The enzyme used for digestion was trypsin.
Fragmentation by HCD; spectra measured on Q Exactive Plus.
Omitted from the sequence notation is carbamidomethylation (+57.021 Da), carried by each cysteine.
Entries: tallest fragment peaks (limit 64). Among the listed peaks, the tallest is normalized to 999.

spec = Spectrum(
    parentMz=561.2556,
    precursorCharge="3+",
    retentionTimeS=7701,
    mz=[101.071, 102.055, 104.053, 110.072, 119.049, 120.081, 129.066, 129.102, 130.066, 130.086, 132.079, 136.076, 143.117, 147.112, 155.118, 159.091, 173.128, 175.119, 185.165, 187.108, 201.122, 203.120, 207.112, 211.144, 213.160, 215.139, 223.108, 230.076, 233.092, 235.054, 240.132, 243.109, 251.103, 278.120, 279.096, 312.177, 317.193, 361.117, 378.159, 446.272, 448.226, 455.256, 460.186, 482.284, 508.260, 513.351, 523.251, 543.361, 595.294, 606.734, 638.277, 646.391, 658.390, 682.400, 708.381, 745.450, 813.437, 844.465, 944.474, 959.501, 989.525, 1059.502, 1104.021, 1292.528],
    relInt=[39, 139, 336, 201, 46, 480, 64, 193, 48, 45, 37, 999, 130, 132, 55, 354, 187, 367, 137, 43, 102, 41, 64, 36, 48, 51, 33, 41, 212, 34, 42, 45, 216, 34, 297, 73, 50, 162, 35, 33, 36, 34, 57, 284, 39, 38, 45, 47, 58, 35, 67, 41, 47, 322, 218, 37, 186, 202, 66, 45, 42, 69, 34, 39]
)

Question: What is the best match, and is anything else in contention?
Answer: YDVMNDMMSLGIHR
Match confidence: 99%

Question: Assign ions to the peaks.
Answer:
immonium Y	136.076
y1	175.119
immonium M	104.053
y6	682.400
b2	279.096
y4	482.284
a2	251.103
immonium H	110.072
internal-SL-CO	173.128
y7	813.437
internal-MND	361.117
internal-SL	201.122
y2	312.177
y9	1059.502
y8	944.474
internal-DVMN	460.186
internal-ND	230.076
b3	378.159
Probably mixed in: YDWDLLAAR, charge 2, m/z 561.78; its peaks: y3 317.193, y5 543.361, y6 658.390, y7 844.465